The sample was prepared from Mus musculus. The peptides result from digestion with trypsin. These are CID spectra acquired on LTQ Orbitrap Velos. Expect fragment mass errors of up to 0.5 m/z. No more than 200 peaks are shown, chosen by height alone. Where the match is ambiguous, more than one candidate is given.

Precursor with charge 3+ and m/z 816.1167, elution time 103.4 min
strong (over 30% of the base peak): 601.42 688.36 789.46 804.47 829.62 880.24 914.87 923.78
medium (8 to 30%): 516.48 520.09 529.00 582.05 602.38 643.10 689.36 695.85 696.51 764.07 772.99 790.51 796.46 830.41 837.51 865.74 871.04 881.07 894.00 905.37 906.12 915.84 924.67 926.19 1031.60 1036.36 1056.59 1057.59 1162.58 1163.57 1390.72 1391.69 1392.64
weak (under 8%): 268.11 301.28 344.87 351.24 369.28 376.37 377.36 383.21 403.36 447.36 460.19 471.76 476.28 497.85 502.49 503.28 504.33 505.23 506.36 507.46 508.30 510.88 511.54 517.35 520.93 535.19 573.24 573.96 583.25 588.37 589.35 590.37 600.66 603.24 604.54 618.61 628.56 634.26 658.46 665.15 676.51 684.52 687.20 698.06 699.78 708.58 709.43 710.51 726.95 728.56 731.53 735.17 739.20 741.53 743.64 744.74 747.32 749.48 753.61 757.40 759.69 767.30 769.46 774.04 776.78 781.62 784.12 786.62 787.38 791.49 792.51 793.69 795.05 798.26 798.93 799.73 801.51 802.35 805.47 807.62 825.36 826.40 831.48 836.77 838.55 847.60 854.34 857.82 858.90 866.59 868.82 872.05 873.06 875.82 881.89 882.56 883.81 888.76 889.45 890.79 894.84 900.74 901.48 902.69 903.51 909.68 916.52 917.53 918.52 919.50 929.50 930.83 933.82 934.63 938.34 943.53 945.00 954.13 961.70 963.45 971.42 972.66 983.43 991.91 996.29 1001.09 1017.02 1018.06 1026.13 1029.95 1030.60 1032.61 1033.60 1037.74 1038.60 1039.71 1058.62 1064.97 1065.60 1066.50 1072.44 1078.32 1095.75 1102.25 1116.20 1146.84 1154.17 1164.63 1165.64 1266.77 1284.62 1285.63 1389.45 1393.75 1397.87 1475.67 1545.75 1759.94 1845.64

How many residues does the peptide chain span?
Residues: 19.

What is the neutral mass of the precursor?
Taking the proton mass 1.00728 off the m/z and then multiplying by 3 gives 2445.328 Da.

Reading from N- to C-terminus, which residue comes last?
Lysine [K].

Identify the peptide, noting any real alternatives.
[TMT6plex]-FVLSGANIMC[Nethylmaleimide]PGLTSPGAK[TMT6plex]
ID confidence: 99%

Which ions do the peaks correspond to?
301.28 = y4 2+; 376.37 = y1; 377.36 = y1 isotope; 447.36 = y2; 504.33 = y3; 516.48 = b8 2+; 529.00 = y9 2+; 582.05 = b9 2+; 589.35 = b3; 601.42 = y4; 602.38 = y4 isotope; 643.10 = y10 2+; 688.36 = y5; 689.36 = y5 isotope; 695.85 = b10 2+; 708.58 = y11 2+; 764.07 = b12-H2O 2+; 772.99 = b12 2+; 789.46 = y6; 790.51 = y6 isotope; 804.47 = b6; 805.47 = b6 isotope; 829.62 = b13 2+; 871.04 = b14-H2O 2+; 880.24 = b14 2+; 918.52 = b7; 923.78 = b15 2+; 1031.60 = b8; 1032.61 = b8 isotope; 1036.36 = b18 2+; 1038.60 = y9-H2O; 1039.71 = y9-H2O isotope; 1056.59 = y9; 1057.59 = y9 isotope; 1162.58 = b9; 1163.57 = b9 isotope; 1284.62 = y10; 1390.72 = b10; 1391.69 = b10 isotope